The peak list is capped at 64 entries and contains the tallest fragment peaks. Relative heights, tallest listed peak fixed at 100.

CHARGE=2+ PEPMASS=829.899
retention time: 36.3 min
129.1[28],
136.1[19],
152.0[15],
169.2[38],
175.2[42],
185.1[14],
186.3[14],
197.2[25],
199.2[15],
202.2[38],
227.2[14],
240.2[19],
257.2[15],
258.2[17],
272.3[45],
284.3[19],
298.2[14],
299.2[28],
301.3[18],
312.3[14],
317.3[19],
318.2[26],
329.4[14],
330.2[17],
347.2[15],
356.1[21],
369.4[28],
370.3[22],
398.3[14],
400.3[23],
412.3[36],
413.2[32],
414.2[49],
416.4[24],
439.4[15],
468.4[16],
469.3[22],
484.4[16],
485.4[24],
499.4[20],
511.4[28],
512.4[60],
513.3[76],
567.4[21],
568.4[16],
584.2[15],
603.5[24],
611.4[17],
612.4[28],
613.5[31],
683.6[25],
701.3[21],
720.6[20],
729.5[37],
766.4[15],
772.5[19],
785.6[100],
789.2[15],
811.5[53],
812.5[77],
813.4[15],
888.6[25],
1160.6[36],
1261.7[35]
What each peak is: 272.3 [y2], 175.2 [y1], 202.2 [b2], 729.5 [y13(2+)], 1160.6 [y10 or b11], 1261.7 [y11], 613.5 [y5], 299.2 [b3], 888.6 [y7], 400.3 [y3], 499.4 [y4 or b5], 185.1 [b2-NH3], 398.3 [b4]
Peptide: SNPVTGNTC(cam)DNVKPR, confident, 99%
PTMs: carbamidomethylation on C9
Theoretical neutral mass: 1657.7842 Da
Explained intensity: 23%
Neutral mass: 1657.783 Da
Stretches of unproven order: S1-N2, T5-T8, C9-D10, N11-V12

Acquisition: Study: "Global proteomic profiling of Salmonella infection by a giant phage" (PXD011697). The sample was prepared from Salmonella phage SPN3US. Digestion protease: trypsin. The data come from Orbitrap Fusion Lumos. Fragment masses are of low resolution, good to about 0.5 m/z.